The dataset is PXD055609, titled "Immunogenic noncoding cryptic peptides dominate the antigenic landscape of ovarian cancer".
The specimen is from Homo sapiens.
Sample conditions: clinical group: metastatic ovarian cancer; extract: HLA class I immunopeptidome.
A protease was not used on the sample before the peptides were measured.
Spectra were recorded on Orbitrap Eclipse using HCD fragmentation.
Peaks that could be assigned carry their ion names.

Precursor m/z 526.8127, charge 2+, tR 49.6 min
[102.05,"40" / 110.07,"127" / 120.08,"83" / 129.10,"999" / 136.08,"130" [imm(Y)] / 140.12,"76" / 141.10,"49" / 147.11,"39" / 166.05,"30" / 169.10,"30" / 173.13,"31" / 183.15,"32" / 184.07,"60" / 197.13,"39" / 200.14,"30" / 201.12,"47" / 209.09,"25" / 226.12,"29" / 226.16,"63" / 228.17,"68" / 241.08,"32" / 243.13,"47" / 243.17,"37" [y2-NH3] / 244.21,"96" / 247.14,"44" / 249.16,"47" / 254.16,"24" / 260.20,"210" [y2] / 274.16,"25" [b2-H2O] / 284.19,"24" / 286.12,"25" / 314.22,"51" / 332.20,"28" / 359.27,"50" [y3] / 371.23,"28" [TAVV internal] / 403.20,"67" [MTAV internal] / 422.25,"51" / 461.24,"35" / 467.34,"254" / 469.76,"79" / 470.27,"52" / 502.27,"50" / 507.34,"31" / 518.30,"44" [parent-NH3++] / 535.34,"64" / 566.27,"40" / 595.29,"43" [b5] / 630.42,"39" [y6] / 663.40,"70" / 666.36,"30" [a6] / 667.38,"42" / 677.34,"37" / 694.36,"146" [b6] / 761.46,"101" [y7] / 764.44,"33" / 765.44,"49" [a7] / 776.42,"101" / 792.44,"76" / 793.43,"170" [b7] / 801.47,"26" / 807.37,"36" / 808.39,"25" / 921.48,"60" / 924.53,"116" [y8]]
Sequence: KYMTAVVKL, 99%
PTMs: none | Molecular formula: C49H85N11O12S | Calculated mass: 1051.6100 Da | Precursor mass error: +0.8 ppm | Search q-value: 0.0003 | Neutral mass: 1051.611 Da | Order not fixed by the main ion series: T4-A5, K8-L9